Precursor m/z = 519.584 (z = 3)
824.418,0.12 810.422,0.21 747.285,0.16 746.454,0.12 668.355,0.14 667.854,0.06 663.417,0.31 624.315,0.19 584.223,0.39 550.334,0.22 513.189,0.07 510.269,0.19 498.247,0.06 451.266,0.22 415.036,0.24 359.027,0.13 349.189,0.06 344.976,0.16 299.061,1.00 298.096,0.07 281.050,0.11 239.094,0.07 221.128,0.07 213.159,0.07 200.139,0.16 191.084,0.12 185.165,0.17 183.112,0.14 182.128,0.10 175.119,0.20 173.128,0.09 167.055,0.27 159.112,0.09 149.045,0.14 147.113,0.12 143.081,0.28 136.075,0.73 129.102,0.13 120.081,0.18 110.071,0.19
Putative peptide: HC[Carbamidomethyl]TNAYM[Oxidation]LVYIR
Match probability: 0.99
Calculated mass: 1555.7276 Da; Matched intensity: 36%; Bond coverage: 8 of 11; From protein: Ubiquitin carboxyl-terminal hydrolase 7 (USP7, Q93009); Position in protein: 509-520; Precursor neutral mass: 1555.730 Da
Assigned peaks: immonium Y 136.075, b5 584.223, y5 663.417, y4 550.334, y3 451.266, y1 175.119, immonium H 110.071, b6 747.285, y6-CH4SO 746.454, b2 298.096, b4 513.189, p-CH4SO+++ 498.247

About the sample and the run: This one is from Homo sapiens. Purified exosomes lysed and sonicated, SDS-PAGE, colloidal Coomassie staining, gel slicing, in-gel trypsin digestion; nanoLC C18 (500 mm) 120 min acetonitrile/formic acid gradient; Q Exactive Plus, top-15 HCD data-dependent acquisition. Recorded for this sample: strain: MCF7; material: exosomes.